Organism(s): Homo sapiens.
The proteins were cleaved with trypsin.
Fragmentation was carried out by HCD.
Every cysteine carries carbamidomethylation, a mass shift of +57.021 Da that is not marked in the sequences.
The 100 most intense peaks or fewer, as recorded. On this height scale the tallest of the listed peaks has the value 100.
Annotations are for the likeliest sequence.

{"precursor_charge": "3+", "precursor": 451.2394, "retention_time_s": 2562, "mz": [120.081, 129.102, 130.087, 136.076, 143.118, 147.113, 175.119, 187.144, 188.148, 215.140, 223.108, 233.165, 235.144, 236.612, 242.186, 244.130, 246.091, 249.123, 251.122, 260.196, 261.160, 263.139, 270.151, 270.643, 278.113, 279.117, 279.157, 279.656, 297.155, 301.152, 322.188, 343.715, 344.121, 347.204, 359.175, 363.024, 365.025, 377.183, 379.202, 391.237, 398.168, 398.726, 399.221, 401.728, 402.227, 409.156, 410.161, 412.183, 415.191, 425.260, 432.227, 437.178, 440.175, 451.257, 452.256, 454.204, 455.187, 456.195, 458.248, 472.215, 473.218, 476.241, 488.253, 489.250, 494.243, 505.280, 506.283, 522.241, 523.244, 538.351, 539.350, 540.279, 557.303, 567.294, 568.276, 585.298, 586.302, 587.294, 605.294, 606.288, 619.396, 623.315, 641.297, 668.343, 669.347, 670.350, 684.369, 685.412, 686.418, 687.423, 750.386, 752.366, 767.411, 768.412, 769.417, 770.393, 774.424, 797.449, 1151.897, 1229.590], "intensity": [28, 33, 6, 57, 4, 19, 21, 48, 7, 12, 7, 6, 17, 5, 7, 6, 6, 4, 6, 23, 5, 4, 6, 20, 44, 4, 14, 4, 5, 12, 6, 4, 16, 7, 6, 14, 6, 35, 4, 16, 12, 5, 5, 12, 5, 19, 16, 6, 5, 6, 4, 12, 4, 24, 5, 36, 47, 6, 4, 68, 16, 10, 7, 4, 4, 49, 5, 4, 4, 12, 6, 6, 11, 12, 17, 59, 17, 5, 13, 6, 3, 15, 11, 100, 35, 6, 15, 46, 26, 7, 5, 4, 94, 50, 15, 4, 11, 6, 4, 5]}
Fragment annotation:
* 147.113 = y1
* 260.196 = y2
* 391.237 = y3
* 505.280 = y4
* 668.343 = y5
* 767.411 = y6
* 244.130 = b2
* 301.152 = b3
* 415.191 = b4
* 472.215 = b5
* 236.612 = b5 2+
* 585.298 = b6
* 684.369 = b7
* 129.102 = y1-H2O
* 130.087 = y1-NH3
* 242.186 = y2-H2O
* 488.253 = y4-NH3
* 750.386 = y6-NH3
* 398.168 = b4-NH3
* 454.204 = b5-H2O
* 455.187 = b5-NH3
* 567.294 = b6-H2O
* 568.276 = b6-NH3
* 557.303 = a6
* 235.144 = int(VY-CO)
* 246.091 = int(NM)
* 263.139 = int(VY)
* 278.113 = int(YN)
* 344.121 = int(DGNG)
* 359.175 = int(NML)
* 377.183 = int(VYN)
* 409.156 = int(YNM)
* 522.241 = int(YNML)
* 136.076 = Y immonium
* 279.117 = int(YN) M+1
* 473.218 = b5 M+1
* 506.283 = y4 M+1
* 586.302 = b6 M+1
* 669.347 = y5 M+1
* 670.350 = y5 M+2
* 768.412 = y6 M+1
* 769.417 = y6 M+2
Top candidate: KDGNGIVYNMLK, probability 99%
PTMs: none | Molecular formula: C59H98N16O18S | Monoisotopic mass: 1350.6966 Da | Precursor error: -0.1 ppm | Intensity explained: 64% | Protein match: Alpha-N-acetylgalactosaminide alpha-2,6-sialyltransferase 3 (ST6GALNAC3, Q8NDV1) | Species: Homo sapiens